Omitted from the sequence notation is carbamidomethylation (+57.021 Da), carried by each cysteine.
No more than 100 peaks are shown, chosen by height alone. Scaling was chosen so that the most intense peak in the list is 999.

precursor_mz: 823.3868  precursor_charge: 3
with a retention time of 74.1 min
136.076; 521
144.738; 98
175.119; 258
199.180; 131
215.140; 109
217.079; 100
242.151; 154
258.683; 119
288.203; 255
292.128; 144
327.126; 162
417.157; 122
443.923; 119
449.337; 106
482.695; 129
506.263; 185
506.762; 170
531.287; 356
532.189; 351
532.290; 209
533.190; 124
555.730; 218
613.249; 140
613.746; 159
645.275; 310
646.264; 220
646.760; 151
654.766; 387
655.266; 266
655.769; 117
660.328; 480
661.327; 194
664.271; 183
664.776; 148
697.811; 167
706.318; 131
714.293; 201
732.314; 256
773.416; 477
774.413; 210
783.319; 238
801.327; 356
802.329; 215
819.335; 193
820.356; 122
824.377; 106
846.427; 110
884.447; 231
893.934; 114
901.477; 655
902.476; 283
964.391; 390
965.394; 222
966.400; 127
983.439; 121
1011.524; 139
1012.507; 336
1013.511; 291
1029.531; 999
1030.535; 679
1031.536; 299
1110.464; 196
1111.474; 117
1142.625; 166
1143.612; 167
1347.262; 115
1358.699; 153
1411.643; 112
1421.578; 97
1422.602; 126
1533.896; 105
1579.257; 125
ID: [+27.9949]-HNHDLSSYQDTIQQLENELR [90%]
Modified residues: formylation on the N-terminus; Chemical formula: C103H158N32O39; Calculated mass: 2467.1364 Da; Error: +0.9 ppm; Backbone bonds with an ion: 15 of 19; Source protein: Neurofilament medium polypeptide (Nefm, P08553); Organism: Mus musculus; Precursor neutral mass: 2467.139 Da
Ions assigned:
imm. Y	136.076
y1	175.119
int. TI	215.140
int. IQ	242.151
y2	288.203
int. YQ	292.128
b3	417.157
b8-18^2	482.695
y8-18^2	506.263
y8-18^2+i	506.762
y4	531.287
b4	532.189
y4+i	532.290
b4+i	533.190
b9^2	555.730
b10^2	613.249
b10^2+i	613.746
b5	645.275
b11-18^2	654.766
b11-18^2+i	655.266
b11-18^2+2i	655.769
y5	660.328
y5+i	661.327
b6-18	714.293
b6	732.314
y6	773.416
y6+i	774.413
b7-18	801.327
b7-18+i	802.329
b7	819.335
y7-17	884.447
y7	901.477
y7+i	902.476
b8-18	964.391
b8-18+i	965.394
b8-18+2i	966.400
y8-18	1011.524
y8-17	1012.507
y8-17+i	1013.511
y8	1029.531
y8+i	1030.535
y8+2i	1031.536
b9	1110.464
b9+i	1111.474
y9	1142.625
y11	1358.699
b12-17	1422.602

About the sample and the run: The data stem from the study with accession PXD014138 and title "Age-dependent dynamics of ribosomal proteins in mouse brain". The biological source of the sample is Mus musculus. The sample: strain: CD-1 IGS. The peptides come from proteins digested with trypsin. For these measurements the instrument was Orbitrap Fusion.